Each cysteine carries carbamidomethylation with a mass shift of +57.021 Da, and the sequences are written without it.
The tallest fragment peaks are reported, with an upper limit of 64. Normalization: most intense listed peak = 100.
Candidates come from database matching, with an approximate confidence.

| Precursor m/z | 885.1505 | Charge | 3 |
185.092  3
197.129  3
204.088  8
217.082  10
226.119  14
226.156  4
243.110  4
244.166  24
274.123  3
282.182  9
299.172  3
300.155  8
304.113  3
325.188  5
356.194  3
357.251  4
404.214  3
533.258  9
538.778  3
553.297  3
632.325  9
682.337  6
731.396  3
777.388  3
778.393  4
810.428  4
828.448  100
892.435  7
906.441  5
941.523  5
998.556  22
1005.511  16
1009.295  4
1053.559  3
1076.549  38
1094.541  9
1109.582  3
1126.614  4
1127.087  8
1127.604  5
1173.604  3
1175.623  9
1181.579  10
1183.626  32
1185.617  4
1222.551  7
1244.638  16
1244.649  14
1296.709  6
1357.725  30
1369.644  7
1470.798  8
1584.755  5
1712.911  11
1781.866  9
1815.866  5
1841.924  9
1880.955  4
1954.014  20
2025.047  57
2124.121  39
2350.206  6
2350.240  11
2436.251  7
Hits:
- AVENVNQHIAPALIGQGIPVVEQEK (99%)
Mods: none | Chemical formula: C117H193N33O37 | Theoretical neutral mass: 2652.4235 Da | Intensity explained: 52% | Cleavages seen: 16 of 24 | Source protein: phosphopyruvate hydratase (eno1b, Q6PC89) | Residues the ladder does not order: A1-E3, N4-H8, Q23-K25
Fragment annotation: 197.129 -> int(PV); 243.110 -> int(NQ); 282.182 -> int(IAP); 299.172 -> int(IGQ); 300.155 -> b(3); 356.194 -> int(IGQG); 404.214 -> y(3); 533.258 -> y(4); 538.778 -> b(10)^2+; 553.297 -> int(PVVEQ); 632.325 -> y(5); 682.337 -> int(PVVEQE); 731.396 -> y(6); 810.428 -> y(7)-18; 828.448 -> y(7); 892.435 -> b(8); 941.523 -> y(8); 998.556 -> y(9); 1005.511 -> b(9); 1076.549 -> b(10); 1109.582 -> y(10)-17; 1126.614 -> y(10); 1173.604 -> b(11); 1183.626 -> y(11); 1244.638 -> b(12); 1296.709 -> y(12); 1357.725 -> b(13); 1470.798 -> b(14); 1712.911 -> b(17)

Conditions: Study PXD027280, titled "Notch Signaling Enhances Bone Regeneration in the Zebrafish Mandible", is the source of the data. This sample is of Danio rerio origin. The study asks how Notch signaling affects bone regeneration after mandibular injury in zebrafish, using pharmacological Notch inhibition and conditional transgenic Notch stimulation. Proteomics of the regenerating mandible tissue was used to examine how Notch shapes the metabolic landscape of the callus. Digestion of the proteins employed trypsin. Spectra were acquired on Q Exactive HF. Multiply charged fragments may be listed at their singly charged m/z, since the data were charge-deconvoluted.